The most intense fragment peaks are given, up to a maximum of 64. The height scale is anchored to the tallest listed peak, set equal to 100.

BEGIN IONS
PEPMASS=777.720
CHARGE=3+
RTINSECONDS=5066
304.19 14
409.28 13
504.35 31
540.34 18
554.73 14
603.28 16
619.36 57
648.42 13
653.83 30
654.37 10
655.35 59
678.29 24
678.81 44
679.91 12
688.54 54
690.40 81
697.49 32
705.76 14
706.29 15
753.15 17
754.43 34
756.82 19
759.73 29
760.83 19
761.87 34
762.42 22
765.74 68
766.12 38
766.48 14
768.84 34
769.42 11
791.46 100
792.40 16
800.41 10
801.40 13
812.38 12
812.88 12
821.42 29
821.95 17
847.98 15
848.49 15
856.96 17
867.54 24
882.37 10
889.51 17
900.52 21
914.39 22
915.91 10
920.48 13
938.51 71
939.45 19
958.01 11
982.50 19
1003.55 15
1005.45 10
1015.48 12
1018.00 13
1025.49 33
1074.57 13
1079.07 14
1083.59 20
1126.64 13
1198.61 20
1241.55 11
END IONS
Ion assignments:
ion	m/z
y2	304.19
y4	504.35
b12 2+	603.28
y5	619.36
b7	648.42
b13 2+	653.83
b14-H2O 2+	688.54
y6	690.40
b14 2+	697.49
y21 3+	754.43
y7	791.46
y7 M+1	792.40
b16 2+	821.42
b17-H2O 2+	847.98
b17 2+	856.96
b9	889.51
b18 2+	914.39
y8-H2O	920.48
y8	938.51
y8 M+1	939.45
b19 2+	958.01
y9	1025.49
b21 2+	1079.07
y10	1126.64
y11	1241.55
Best match: AIAAHLAQLNSDTSFTADSIER (confidence 99%)
Calculated monoisotopic mass: 2330.1503 Da | Share of listed intensity explained: 49% | Bonds covered: 14 of 21 | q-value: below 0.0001 | Protein's organism: Prymnesium parvum | Observed mass: 2330.138 Da | Order not fixed by the main ion series: I2-A7, Q8-L9, N10-S11

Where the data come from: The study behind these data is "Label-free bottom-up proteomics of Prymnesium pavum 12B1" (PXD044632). Sample organism: Prymnesium parvum. Recorded for this sample: strain: 12B1; material: lyophilized cell pellet; extract: tryptic peptides (urea/SDS lysate). Digest: trypsin. Instrument: Orbitrap Fusion, CID. Fragments were measured at unit resolution, so match them within 0.5 m/z.